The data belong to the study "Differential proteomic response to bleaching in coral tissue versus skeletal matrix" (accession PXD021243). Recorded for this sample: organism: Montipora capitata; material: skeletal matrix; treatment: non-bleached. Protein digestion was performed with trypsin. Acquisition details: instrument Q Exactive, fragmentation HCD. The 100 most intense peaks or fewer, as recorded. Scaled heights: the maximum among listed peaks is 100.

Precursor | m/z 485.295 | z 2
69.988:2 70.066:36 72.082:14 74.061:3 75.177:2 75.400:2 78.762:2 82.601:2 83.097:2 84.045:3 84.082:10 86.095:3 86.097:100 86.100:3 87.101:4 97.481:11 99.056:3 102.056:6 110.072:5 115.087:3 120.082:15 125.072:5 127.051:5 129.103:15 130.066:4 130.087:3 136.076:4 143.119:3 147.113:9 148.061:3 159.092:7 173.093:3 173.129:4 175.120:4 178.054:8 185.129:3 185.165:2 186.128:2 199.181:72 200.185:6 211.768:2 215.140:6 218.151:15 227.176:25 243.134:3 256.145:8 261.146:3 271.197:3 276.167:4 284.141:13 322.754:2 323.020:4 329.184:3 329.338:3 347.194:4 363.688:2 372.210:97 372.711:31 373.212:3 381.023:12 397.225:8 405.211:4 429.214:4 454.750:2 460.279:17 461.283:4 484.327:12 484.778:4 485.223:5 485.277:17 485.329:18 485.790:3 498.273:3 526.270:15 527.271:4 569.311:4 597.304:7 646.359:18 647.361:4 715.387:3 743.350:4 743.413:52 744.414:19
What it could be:
* LLPWLEAK: 99%
Chemical formula: C48H76N10O11
Calculated mass: 968.5695 Da
Bond coverage: 6 of 7
Identified fragments:
mz,ion
147.11,y1
218.15,y2
347.19,y3
460.28,y4
646.36,y5
743.41,y6
372.21,y6 2+
227.18,b2
129.10,y1-H2O
130.09,y1-NH3
329.18,y3-H2O
199.18,a2
215.14,int. LE-CO
243.13,int. LE
256.15,int. PW-CO
284.14,int. PW
397.23,int. LPW
429.21,int. WLE
526.27,int. PWLE
597.30,int. PWLEA
70.07,immonium P
84.05,immonium E-H2O
84.08,immonium K-NH3
86.10,immonium L/I
102.06,immonium E
159.09,immonium W
87.10,immonium L/I isotope
200.19,a2 isotope
372.71,y6 2+ isotope
373.21,y6 2+ 2nd isotope
461.28,y4 isotope
527.27,int. PWLE isotope
647.36,y5 isotope
744.41,y6 isotope